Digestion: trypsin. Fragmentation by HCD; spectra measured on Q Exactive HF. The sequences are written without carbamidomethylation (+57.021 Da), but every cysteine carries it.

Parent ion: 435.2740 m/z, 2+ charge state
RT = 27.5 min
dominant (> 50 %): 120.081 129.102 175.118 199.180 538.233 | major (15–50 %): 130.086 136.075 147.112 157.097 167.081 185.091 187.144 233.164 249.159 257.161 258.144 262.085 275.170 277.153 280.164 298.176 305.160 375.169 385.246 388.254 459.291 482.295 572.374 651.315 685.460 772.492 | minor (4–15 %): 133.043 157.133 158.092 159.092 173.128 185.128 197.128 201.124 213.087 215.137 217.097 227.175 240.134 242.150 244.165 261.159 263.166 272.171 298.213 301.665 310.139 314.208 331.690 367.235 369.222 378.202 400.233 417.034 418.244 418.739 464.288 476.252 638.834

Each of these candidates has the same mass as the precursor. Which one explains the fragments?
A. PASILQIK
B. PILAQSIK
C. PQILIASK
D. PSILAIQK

D

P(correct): 0.90
Annotation: {"y1-H2O": 129.10, "b2": 185.09, "a2": 157.10, "y1": 147.11, "y7": 772.49, "y2": 275.17, "y2-NH3": 258.14, "y5": 572.37, "y1-NH3": 130.09, "y4": 459.29, "SILA internal": 385.25, "y2-H2O": 257.16, "y6": 685.46, "b2-H2O": 167.08, "y3": 388.25, "b3-H2O": 280.16, "b3": 298.18, "b5": 482.30, "ILA internal": 298.21, "SIL internal": 314.21, "b5-H2O": 464.29}